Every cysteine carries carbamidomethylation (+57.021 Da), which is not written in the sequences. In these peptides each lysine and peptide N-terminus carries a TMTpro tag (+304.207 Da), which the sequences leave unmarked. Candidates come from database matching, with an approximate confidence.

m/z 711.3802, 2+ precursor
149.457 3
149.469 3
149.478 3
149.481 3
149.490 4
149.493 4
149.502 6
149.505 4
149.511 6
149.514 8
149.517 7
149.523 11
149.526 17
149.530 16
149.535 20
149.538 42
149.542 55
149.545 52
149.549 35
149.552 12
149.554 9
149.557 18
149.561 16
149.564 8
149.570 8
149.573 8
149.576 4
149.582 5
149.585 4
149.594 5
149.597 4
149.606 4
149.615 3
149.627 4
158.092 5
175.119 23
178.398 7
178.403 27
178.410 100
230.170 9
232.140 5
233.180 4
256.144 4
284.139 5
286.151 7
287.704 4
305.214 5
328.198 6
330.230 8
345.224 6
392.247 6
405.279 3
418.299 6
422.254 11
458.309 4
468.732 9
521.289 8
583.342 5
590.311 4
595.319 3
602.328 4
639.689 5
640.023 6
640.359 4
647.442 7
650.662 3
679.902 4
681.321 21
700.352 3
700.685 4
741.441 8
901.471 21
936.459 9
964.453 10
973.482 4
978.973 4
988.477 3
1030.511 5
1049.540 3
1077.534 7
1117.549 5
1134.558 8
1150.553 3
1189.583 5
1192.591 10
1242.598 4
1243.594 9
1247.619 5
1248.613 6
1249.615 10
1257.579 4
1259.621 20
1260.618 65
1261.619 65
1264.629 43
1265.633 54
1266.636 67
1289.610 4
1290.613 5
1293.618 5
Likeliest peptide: SECPWLGIR
ID confidence: 90%
Modifications: only the fixed ones
Calculated mass: 1420.7458 Da
Matched intensity: 13%
Cleavages seen: 7 of 8
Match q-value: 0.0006
Protein: Transcription regulator protein BACH1 (BACH1, O14867)
Protein positions: 433-441
Organism: Homo sapiens
Marked peaks: [(175.119, "y1"), (345.224, "y3"), (458.309, "y4"), (741.441, "y6"), (901.471, "y7"), (1030.511, "y8"), (392.247, "b1"), (521.289, "b2"), (681.321, "b3"), (964.453, "b5"), (1077.534, "b6"), (1134.558, "b7"), (158.092, "y1-NH3"), (328.198, "y3-NH3"), (936.459, "a5"), (1049.540, "a6"), (305.214, "tag ion")]

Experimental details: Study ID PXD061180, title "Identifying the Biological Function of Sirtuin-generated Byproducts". Sample: Homo sapiens. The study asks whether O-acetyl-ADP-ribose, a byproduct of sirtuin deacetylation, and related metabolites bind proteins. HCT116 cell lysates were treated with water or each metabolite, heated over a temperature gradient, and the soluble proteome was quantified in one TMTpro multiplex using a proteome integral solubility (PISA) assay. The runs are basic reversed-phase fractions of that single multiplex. Conditions of this sample: strain: HCT116; material: cell lysate; extract: soluble fraction after 48-58 °C heat gradient; multiplexed treatments: water control, O-acetyl-ADP-ribose, ADP-ribose, nicotinamide, NAD, AMP (1 mM each). Proteolysis: trypsin. Spectra were recorded on Orbitrap Fusion Lumos using HCD fragmentation.